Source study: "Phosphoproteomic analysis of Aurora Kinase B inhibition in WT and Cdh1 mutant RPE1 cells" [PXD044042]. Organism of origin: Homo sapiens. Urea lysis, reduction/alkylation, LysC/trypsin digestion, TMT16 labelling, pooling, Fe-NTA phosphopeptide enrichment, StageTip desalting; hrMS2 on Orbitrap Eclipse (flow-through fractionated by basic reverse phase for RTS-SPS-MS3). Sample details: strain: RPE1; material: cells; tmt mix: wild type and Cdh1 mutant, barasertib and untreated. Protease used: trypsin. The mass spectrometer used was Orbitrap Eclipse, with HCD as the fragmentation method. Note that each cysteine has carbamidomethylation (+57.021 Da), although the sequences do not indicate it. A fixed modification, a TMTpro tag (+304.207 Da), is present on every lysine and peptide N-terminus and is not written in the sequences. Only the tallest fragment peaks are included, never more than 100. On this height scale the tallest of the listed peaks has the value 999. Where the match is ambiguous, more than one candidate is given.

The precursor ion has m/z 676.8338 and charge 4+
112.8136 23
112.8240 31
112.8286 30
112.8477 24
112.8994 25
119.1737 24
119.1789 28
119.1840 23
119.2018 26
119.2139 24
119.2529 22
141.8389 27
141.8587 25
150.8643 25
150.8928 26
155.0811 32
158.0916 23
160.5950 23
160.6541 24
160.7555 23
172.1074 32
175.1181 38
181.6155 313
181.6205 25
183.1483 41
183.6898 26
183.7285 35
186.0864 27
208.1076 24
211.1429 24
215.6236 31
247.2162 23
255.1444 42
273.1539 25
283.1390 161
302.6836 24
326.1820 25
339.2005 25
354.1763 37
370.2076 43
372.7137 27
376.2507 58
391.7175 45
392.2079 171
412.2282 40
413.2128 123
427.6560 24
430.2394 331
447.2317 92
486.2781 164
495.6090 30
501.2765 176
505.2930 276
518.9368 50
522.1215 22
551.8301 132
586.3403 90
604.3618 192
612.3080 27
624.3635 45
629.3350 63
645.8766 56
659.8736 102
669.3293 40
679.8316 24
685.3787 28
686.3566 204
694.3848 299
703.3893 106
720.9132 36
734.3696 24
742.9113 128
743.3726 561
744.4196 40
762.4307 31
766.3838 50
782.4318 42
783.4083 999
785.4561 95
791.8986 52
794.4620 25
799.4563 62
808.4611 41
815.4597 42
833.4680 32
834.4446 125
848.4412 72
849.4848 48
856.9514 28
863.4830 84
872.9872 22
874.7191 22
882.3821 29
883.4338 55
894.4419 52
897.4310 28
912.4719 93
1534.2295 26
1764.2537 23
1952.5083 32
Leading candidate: AEVASALRS[Phospho]FS[Phospho]PLQPGQAPTGR - firm
Modified residues: phosphorylation on S9 and phosphorylation on S11
Precursor error: -1.7 ppm
Share of listed intensity explained: 60%
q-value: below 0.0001
Precursor neutral mass: 2703.306 Da
Order not shown by the fragments: A4-S5, L7-R8, S9-L13, P19-G21
Labelled peaks:
175.1181 y1
430.2394 y4
215.6236 y4++
501.2765 y5
629.3350 y6
686.3566 y7
783.4083 y8
392.2079 y8++
376.2507 b1
505.2930 b2
604.3618 b3
762.4307 b5
833.4680 b6
551.8301 b8++
897.4310 b13++
158.0916 y1-NH3
412.2282 y4-H2O
413.2128 y4-NH3
612.3080 y6-NH3
669.3293 y7-NH3
766.3838 y8-NH3
894.4419 y9-NH3
447.2317 y9-H2O++
744.4196 b5-H2O
815.4597 b6-H2O
659.8736 b10-H3PO4++
743.3726 b11-H3PO4++
791.8986 b12-H3PO4++
848.4412 b13-H3PO4++
912.4719 b14-H3PO4++
155.0811 internal PG
183.1483 internal PL-CO
186.0864 internal GQ
211.1429 internal PL
283.1390 internal QPG
339.2005 internal PLQ
354.1763 internal PGQA